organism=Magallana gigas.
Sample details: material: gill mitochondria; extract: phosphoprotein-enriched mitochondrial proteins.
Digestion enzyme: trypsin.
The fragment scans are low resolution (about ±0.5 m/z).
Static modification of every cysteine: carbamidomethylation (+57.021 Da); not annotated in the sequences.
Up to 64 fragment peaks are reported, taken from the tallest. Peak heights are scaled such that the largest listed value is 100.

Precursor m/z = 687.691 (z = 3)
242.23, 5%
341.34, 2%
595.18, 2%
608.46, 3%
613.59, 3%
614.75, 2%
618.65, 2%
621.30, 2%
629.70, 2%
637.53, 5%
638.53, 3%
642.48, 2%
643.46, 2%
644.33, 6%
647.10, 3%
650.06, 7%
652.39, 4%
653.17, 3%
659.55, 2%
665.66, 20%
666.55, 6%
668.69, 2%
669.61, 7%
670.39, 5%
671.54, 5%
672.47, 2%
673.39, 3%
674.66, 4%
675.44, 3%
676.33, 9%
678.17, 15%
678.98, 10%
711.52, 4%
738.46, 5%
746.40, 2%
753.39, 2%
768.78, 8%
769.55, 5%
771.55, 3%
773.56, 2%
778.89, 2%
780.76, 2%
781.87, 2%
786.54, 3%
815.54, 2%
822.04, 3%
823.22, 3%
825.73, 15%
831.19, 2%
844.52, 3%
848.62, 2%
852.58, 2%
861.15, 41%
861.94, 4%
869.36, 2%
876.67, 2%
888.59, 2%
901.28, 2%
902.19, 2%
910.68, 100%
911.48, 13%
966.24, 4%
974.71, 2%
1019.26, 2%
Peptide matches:
- LQVALDESYRDPTNLQAK: 99%
Explained intensity: 44%; Cleavages seen: 6 of 17; Residues the ladder does not order: L1-Q2, L5-D6, S8-D11, P12-K18
Peak identities:
242.23, 5% <b2>
341.34, 2% <b3>
595.18, 2% <unknown>
608.46, 3% <unknown>
613.59, 3% <unknown>
614.75, 2% <unknown>
618.65, 2% <unknown>
621.30, 2% <unknown>
629.70, 2% <unknown>
637.53, 5% <unknown>
638.53, 3% <unknown>
642.48, 2% <unknown>
643.46, 2% <unknown>
644.33, 6% <unknown>
647.10, 3% <y11++>
650.06, 7% <unknown>
652.39, 4% <unknown>
653.17, 3% <unknown>
659.55, 2% <unknown>
665.66, 20% <unknown>
666.55, 6% <unknown>
668.69, 2% <unknown>
669.61, 7% <unknown>
670.39, 5% <unknown>
671.54, 5% <unknown>
672.47, 2% <unknown>
673.39, 3% <unknown>
674.66, 4% <unknown>
675.44, 3% <unknown>
676.33, 9% <unknown>
678.17, 15% <unknown>
678.98, 10% <unknown>
711.52, 4% <y12++>
738.46, 5% <unknown>
746.40, 2% <unknown>
753.39, 2% <unknown>
768.78, 8% <unknown>
769.55, 5% <unknown>
771.55, 3% <y7>
773.56, 2% <unknown>
778.89, 2% <unknown>
780.76, 2% <unknown>
781.87, 2% <unknown>
786.54, 3% <unknown>
815.54, 2% <unknown>
822.04, 3% <unknown>
823.22, 3% <unknown>
825.73, 15% <y14++>
831.19, 2% <unknown>
844.52, 3% <unknown>
848.62, 2% <unknown>
852.58, 2% <unknown>
861.15, 41% <y15++>
861.94, 4% <unknown>
869.36, 2% <unknown>
876.67, 2% <unknown>
888.59, 2% <unknown>
901.28, 2% <unknown>
902.19, 2% <unknown>
910.68, 100% <y16++>
911.48, 13% <unknown>
966.24, 4% <unknown>
974.71, 2% <unknown>
1019.26, 2% <unknown>